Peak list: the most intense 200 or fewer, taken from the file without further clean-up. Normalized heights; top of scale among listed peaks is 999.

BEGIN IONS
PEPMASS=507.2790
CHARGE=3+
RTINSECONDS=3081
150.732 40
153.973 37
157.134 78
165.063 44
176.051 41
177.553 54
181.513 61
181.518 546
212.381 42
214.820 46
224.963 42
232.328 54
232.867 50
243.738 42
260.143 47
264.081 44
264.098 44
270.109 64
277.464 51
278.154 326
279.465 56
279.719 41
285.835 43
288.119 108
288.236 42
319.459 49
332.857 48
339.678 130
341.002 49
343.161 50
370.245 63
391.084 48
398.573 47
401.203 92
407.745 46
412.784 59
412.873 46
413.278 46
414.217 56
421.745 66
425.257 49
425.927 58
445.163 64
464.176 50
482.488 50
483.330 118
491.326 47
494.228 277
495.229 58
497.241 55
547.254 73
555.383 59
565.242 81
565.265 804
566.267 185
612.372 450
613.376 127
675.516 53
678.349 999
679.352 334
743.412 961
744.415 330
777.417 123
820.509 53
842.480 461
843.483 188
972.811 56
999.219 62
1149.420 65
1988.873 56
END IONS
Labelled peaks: 278.154 is y2 +MK, 494.228 is y4 +TD, 565.265 is y5 +A, 678.349 is y6 +L, 339.678 is y6^2, 777.417 is y7 +V, 370.245 is b3 +KQI, 483.330 is b4 +I, 612.372 is b5 +E, 743.412 is b6 +M, 842.480 is b7 +V, 421.745 is b7^2, 260.143 is y2-H2O, 547.254 is y5-H2O, 270.109 is internal ATD-H2O, 288.119 is internal ATD, 401.203 is internal LATD, 495.229 is y4+i, 566.267 is y5+i, 613.376 is b5+i, 679.352 is y6+i, 744.415 is b6+i, 843.483 is b7+i
ID: KQIIEMVLATDMK
Probability: 0.99
Not ruled out: -
PTMs: none
Calculated mass: 1518.8150 Da
Mass error: +0.1 ppm
Share of listed intensity explained: 69%
Bond coverage: 8 of 12
Taxon: Chlamydomonas reinhardtii
Precursor neutral mass: 1518.815 Da
Order not shown by the fragments: K1-I3, T10-D11, M12-K13

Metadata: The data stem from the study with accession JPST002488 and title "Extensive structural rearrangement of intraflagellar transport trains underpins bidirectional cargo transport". Sample species: Chlamydomonas reinhardtii. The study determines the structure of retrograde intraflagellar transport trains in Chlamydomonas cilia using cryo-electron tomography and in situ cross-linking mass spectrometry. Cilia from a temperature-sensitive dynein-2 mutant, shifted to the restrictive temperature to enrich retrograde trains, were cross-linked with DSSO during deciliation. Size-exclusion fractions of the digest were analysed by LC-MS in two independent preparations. Experimental condition: strain: CC-4422 (dhc1b-3, mt+); genotype: dhc1b-3 temperature-sensitive dynein-2 heavy chain mutant; material: cilia; treatment: 34 °C for 10 hours, in situ DSSO cross-linking; medium: Tris-acetate-phosphate (TAP); extract: DSSO cross-linked peptides, size exclusion chromatography fraction; fraction: SEC C4. The sample was digested using trypsin. Data acquired on Orbitrap Eclipse.